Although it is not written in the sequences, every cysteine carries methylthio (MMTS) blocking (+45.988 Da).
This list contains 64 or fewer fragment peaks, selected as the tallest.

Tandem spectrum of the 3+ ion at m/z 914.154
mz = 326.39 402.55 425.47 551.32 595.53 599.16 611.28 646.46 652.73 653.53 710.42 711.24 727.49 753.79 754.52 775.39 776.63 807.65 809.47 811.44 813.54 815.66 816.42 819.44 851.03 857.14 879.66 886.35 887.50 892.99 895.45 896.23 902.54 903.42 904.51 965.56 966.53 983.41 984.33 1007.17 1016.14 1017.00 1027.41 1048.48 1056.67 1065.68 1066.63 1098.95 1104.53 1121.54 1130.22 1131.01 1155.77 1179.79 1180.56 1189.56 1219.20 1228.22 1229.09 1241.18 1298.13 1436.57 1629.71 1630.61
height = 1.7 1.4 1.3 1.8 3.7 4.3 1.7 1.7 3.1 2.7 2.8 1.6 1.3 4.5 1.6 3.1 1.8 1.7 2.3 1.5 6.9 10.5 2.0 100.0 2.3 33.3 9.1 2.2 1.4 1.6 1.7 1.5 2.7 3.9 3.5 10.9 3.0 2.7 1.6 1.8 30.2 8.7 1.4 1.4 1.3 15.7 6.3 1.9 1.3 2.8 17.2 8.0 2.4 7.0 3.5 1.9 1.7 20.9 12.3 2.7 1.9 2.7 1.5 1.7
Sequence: GDLPVEVTTAKPLDDASKQELMAALK, 0.99
Elemental formula: C119H202N30O41S
Measured neutral mass: 2739.440 Da
Order not shown by the fragments: G1-D2, T8-A10, P12-D14, A16-K18, E20-A24, L25-K26
Explained peaks: y7 = 775.39; y8 = 903.42; y11(2+) = 595.53; y15(2+) = 815.66; y16(2+) = 879.66; y19(2+) = 1016.14; y20(2+) = 1065.68; y21(2+) = 1130.22; y21(3+) = 753.79; y22(2+) = 1179.79; y23(2+) = 1228.22; y23(3+) = 819.44; y24(3+) = 857.14; b10 = 983.41; b14 = 1436.57; b24(2+) = 1241.18; y8-NH3 = 886.35; y18(2+) or b10-H2O = 965.56; y8-NH3 isotope = 887.50; b10 isotope = 984.33

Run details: Sample species: Bemisia tabaci. Whole-body proteomes of nine laboratory-reared whitefly populations from two cryptic species (MEAM1 and MED) differing in their ability to transmit Tomato yellow leaf curl virus were compared. The aim was to find insect and bacterial symbiont proteins associated with efficient virus transmission, with three biological and three technical replicates per population. Experimental condition: material: whole adult insects; medium: cotton seedlings. The protein sample was treated with trypsin for digestion. Instrument: LTQ Orbitrap Velos. Fragment masses are of low resolution, good to about 0.5 m/z.